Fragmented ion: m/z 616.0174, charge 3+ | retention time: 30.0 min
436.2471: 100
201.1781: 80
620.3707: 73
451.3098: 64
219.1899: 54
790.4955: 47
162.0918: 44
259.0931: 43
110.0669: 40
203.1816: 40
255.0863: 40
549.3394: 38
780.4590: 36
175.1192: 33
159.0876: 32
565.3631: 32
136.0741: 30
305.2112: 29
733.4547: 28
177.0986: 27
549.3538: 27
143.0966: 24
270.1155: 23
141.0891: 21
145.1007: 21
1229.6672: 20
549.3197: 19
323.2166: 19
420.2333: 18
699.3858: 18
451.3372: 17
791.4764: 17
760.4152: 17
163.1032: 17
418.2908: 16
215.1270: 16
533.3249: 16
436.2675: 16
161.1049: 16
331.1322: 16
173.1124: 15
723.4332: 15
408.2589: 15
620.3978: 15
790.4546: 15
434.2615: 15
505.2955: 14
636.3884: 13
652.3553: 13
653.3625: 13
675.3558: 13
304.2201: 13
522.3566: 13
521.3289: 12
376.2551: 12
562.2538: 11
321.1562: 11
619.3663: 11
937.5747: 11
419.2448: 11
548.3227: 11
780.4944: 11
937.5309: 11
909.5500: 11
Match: (itraq8)-MIALGFEGSANK(itraq8)
Estimated probability: 99%
Monoisotopic mass: 1845.0280 Da; Share of listed intensity explained: 33%; Bond coverage: 11 of 11; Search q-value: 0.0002; Measured neutral mass: 1845.030 Da
Interpreted peaks: intact tag (305.2112), a1 (408.2589), b1 (436.2471), y1 (451.3098), b2 (549.3394), y2 (565.3631), y3-NH3 (619.3663), b3 (620.3707), y3 (636.3884), y4 (723.4332), b4 (733.4547), y5 (780.4590), b5 (790.4955), a6 (909.5500), b6 (937.5309)

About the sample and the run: Source organism: Arachis hypogaea. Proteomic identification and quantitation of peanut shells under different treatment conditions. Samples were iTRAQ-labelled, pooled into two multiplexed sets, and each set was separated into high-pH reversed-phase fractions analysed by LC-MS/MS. Experimental condition: run type: fraction series; material: shell; extract: high-pH reversed-phase peptide fraction; itraq channels: mixed treatment conditions. The digestion used trypsin. The measurements were made on TripleTOF 5600.